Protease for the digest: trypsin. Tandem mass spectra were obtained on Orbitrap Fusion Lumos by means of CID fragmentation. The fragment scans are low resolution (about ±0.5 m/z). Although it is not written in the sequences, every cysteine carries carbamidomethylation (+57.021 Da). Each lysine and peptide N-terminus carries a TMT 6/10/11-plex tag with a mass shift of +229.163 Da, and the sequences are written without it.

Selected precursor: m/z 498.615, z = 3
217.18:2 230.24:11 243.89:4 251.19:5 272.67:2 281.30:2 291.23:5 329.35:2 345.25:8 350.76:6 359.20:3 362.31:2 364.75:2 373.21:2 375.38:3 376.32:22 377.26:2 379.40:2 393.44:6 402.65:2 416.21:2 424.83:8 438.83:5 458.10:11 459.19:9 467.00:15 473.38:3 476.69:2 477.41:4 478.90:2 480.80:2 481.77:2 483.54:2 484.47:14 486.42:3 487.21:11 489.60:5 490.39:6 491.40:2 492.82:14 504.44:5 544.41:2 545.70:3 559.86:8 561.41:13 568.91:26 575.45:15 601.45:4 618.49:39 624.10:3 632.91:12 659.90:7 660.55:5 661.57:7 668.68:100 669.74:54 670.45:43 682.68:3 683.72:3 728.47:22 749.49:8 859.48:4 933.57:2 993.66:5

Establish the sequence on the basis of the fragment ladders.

Precursor: m/z 498.615; charge: 3+; neutral mass: 1492.823 Da.

Reading from the C-terminal end, the y series starts at water plus a proton (19.018):
y1 376.32: +357.30 = K(+229.16)
y2 504.44: +128.12 = Q
y3 561.41: +56.97 = G
y4 618.49: +57.08 = G
y5 749.49: +131.00 = M
y7 993.66: +244.17 = a gap that fits D + E, or F + P, or L/I + M, or M(+15.99) + P (order open)
Delta mass, final y ion to intact peptide (MH+): 500.17 = a gap that fits D + R, after taking off the terminal +229.16 (order open)

In the b series, reading runs from the N-terminus and begins at a proton (1.007):
b1 345.25: +344.24 = D with the terminal +229.16
b 933.57: +588.32 = a stretch of undetermined residues
Taking water and the last b ion from MH+ leaves 542.25 = a stretch of undetermined residues

Between the cleavages of b 345.25 and y 993.66, by the precursor mass: 155.93 = R

Result: DR(244.17 Da)MGGQK, incomplete where a mass is shown.

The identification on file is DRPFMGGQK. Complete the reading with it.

PF accounts for the 244.17 gap (calc. 244.121).
Whole peptide: calculated 1492.823 Da, measured 1492.823.

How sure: 0.99
Fragment ions: 618.49 y4, 728.47 b4-NH3, 376.32 y1, 575.45 y8²⁺, 492.82 prec-H2O³⁺, 561.41 y3, 749.49 y5, 345.25 b1, 559.86 b8²⁺, 438.83 b5²⁺, 993.66 y7, 251.19 b2²⁺, 504.44 y2, 859.48 b5-NH3, 375.38 y5²⁺, 473.38 a2, 486.42 y2-H2O, 373.21 b4²⁺, 544.41 y3-NH3, 933.57 b6, 377.26 y1 13C